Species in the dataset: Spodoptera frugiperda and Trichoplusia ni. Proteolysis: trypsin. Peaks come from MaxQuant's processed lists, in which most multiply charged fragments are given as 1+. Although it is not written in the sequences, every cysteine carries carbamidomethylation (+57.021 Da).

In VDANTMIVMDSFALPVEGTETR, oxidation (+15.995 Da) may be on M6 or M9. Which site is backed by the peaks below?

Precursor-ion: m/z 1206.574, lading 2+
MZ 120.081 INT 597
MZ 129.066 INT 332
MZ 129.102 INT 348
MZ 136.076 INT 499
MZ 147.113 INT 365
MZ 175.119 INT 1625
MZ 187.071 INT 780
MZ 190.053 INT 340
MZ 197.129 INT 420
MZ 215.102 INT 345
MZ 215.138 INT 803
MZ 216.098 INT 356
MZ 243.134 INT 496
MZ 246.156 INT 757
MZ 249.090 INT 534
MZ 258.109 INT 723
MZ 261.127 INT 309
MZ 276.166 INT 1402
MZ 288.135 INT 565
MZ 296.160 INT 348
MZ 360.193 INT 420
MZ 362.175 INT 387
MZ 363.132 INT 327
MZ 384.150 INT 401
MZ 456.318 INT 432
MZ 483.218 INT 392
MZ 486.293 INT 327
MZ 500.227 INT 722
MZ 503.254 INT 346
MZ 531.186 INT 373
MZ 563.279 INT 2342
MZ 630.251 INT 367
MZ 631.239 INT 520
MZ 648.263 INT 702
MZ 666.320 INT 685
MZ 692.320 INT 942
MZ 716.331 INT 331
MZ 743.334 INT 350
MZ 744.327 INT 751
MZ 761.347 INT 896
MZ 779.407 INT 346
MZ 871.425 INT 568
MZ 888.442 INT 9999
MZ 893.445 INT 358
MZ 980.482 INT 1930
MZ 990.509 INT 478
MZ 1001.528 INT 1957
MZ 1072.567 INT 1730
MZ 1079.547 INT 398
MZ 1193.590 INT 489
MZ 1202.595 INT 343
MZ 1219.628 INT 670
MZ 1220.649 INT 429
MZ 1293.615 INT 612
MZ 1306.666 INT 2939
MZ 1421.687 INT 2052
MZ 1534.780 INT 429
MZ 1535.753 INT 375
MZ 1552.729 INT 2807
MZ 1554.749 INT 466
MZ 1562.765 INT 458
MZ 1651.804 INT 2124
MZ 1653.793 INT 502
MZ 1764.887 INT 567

It sits on M6: VDANTM[Oxidation]IVMDSFALPVEGTETR. The fragment evidence, b7 at 761.347, y14 at 1552.729 and y15 at 1651.804, agrees with M6 but not with M9.

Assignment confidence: 99%
Peak annotations: 888.442 y8 | 1306.666 y12 | 1552.729 y14 | 563.279 y5 | 1651.804 y15 | 1421.687 y13 | 1001.528 y9 | 1072.567 y10 | 175.119 y1 | 276.166 y2 | 692.320 y6 | 761.347 b7 | 187.071 internal-DA | 744.327 b7-NH3 | 648.263 b6 | 1219.628 y11 | 120.081 F immonium | 871.425 y8-NH3 | 1764.887 y16 | 249.090 internal-TM[Oxidation] | 631.239 b6-NH3 | 197.129 internal-PV | 360.193 internal-M[Oxidation]IV | 483.218 b5-H2O | 362.175 internal-TM[Oxidation]I | 630.251 b6-H2O | 216.098 internal-NT | 743.334 b7-H2O | 215.102 b2 | 1202.595 y11-NH3 | 363.132 internal-NTM[Oxidation] | 261.127 internal-M[Oxidation]I